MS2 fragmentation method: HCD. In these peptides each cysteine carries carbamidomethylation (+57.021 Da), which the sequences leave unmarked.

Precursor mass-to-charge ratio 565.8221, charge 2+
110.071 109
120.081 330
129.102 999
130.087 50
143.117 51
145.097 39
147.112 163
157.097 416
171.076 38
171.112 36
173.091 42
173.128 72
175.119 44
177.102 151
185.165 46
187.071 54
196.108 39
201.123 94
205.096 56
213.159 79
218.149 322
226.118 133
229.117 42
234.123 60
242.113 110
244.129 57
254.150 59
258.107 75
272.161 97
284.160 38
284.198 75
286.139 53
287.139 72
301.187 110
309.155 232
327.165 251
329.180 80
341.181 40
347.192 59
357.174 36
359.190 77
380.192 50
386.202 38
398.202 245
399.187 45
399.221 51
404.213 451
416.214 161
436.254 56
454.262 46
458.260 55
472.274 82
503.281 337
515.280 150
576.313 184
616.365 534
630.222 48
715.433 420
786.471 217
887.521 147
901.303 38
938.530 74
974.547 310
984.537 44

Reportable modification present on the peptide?
Modified: yes (carbamylation on the N-terminus).

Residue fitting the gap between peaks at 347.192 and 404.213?
They sit 57.021 apart, and that matches glycine (G) (residue mass 57.021).

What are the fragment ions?
129.102 [a1+], 616.365 [y6+], 404.213 [y4+], 715.433 [y7+], 157.097 [b1+], 503.281 [y5+], 218.149 [y2+], 974.547 [y10+], 327.165 [b3-H2O+], 398.202 [b4-H2O+], 786.471 [y8+], 147.112 [y1+], 416.214 [b4+], 515.280 [b5+], 887.521 [y9+], 226.118 [b2-H2O+], 272.161 [internal TAV], 201.123 [y2-NH3+], 329.180 [y3-H2O+], 213.159 [internal VL], 359.190 [internal STAV], 284.198 [internal AVL], 258.107 [internal GEA], 347.192 [y3+], 254.150 [internal TAV-H2O], 244.129 [b2+], 187.071 [internal GE], 286.139 [internal VGE], 399.221 [internal LVGE], 143.117 [internal AV-CO], 130.087 [y1-NH3+], 185.165 [internal VL-CO], 984.537 [b10+], 173.091 [internal TA], 145.097 [internal TA-CO], 386.202 [y4-H2O+], 357.174 [internal VGEA], 171.112 [internal AV]

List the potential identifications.
1. [+43.0058]-LSTAVLVGEAK, 99%

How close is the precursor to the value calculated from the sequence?
Theoretical m/z = 565.8244, thus error = -4.1 ppm.